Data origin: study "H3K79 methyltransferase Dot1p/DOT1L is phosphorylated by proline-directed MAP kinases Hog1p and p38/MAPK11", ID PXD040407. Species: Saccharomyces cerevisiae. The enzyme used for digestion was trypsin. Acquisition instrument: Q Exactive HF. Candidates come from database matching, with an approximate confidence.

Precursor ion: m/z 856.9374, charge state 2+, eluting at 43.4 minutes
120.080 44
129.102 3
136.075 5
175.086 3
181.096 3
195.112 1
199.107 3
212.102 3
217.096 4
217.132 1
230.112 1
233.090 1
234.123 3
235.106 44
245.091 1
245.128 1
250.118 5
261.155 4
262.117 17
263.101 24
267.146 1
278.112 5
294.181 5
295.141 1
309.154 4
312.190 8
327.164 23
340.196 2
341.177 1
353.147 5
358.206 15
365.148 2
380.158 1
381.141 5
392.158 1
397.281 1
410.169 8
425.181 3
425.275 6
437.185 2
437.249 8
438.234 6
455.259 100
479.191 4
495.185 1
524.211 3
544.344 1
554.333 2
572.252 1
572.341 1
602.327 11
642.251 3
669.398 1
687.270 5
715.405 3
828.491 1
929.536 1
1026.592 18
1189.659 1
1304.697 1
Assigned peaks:
261.16 y2
358.21 y3
455.26 y4
602.33 y5
715.41 y6
828.49 y7
929.54 y8
1026.59 y9
1189.66 y10
263.10 b2
410.17 b3
524.21 b4
687.27 b5
129.10 y1-H2O
340.20 y3-H2O
341.18 y3-NH3
437.25 y4-H2O
438.23 y4-NH3
245.09 b2-H2O
392.16 b3-H2O
235.11 a2
181.10 int. PT-H2O
195.11 int. PP
199.11 int. PT
212.10 int. PN
217.13 int. FP-CO
234.12 int. FN-CO
245.13 int. FP
250.12 int. NY-CO
262.12 int. FN
267.15 int. FF-CO
278.11 int. NY
294.18 int. PTI-H2O
295.14 int. FF
309.15 int. PPN
312.19 int. PTI
425.18 int. FNY
425.28 int. PTIL
572.34 int. PTILF
669.40 int. PTILFP
120.08 F immonium
136.08 Y immonium
Rank 1: DFFNYPTILFPPNK 99%
Chemical formula: C85H117N17O21 | Precursor error: -0.4 ppm | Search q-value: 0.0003 | Species: Saccharomyces cerevisiae | Precursor neutral mass: 1711.860 Da | Order not fixed by the main ion series: D1-F2, N13-K14